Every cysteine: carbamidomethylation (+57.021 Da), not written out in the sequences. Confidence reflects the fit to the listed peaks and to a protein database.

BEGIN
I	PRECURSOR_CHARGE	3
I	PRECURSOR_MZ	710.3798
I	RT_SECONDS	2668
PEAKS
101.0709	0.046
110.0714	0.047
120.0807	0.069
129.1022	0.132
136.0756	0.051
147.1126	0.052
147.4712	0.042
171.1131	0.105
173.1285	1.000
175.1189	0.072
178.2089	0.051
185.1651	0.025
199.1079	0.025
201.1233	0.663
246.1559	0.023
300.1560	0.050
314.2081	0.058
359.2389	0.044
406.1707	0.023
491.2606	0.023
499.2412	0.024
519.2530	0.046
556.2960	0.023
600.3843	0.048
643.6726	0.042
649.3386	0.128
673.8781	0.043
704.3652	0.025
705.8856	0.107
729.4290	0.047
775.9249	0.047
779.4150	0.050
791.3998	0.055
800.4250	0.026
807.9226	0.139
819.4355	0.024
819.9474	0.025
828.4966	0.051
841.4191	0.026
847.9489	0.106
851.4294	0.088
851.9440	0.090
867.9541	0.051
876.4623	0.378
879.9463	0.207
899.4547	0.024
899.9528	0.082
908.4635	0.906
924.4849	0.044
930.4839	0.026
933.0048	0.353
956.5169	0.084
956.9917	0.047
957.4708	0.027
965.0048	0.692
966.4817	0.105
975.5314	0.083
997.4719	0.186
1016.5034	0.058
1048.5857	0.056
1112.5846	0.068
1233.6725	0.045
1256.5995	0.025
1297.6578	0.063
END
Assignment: TVIGGSGFLGQHM(ox)VEQLLAR
How sure: 99%
Elemental formula: C93H153N27O28S | Mass error: +3.6 ppm | Matched intensity: 79% | Cleavages seen: 15 of 19 | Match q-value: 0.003 | Termini: one end was not made by the enzyme | Order not fixed by the main ion series: T1-V2, G5-S6, G10-Q11, Q16-L17
Fragment annotation:
| m/z | ion |
|---|---|
| 175.1189 | y(1) |
| 246.1559 | y(2) |
| 359.2389 | y(3) |
| 600.3843 | y(5) |
| 729.4290 | y(6) |
| 828.4966 | y(7) |
| 975.5314 | y(8) |
| 1112.5846 | y(9) |
| 1297.6578 | y(11) |
| 649.3386 | y(11)^2+ |
| 705.8856 | y(12)^2+ |
| 779.4150 | y(13)^2+ |
| 807.9226 | y(14)^2+ |
| 879.9463 | y(16)^2+ |
| 908.4635 | y(17)^2+ |
| 965.0048 | y(18)^2+ |
| 643.6726 | y(18)^3+ |
| 201.1233 | b(2) |
| 314.2081 | b(3) |
| 1048.5857 | y(9)-CH4SO |
| 1233.6725 | y(11)-CH4SO |
| 673.8781 | y(12)-CH4SO^2+ |
| 775.9249 | y(14)-CH4SO^2+ |
| 847.9489 | y(16)-CH4SO^2+ |
| 876.4623 | y(17)-CH4SO^2+ |
| 899.4547 | y(17)-H2O^2+ |
| 899.9528 | y(17)-NH3^2+ |
| 933.0048 | y(18)-CH4SO^2+ |
| 173.1285 | a(2) |
| 704.3652 | p-H2O^3+ |
| 171.1131 | int(IG) |
| 101.0709 | imm(Q) |
| 110.0714 | imm(H) |
| 120.0807 | imm(F) |

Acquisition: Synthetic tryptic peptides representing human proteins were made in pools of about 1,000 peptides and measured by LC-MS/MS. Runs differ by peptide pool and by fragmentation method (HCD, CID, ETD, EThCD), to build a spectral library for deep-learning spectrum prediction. Experimental condition: run type: standard; material: synthetic tryptic peptide pool. The peptide ions were fragmented by HCD; the mass spectrometer was Orbitrap Fusion ETD. The sample consists of synthetic peptides.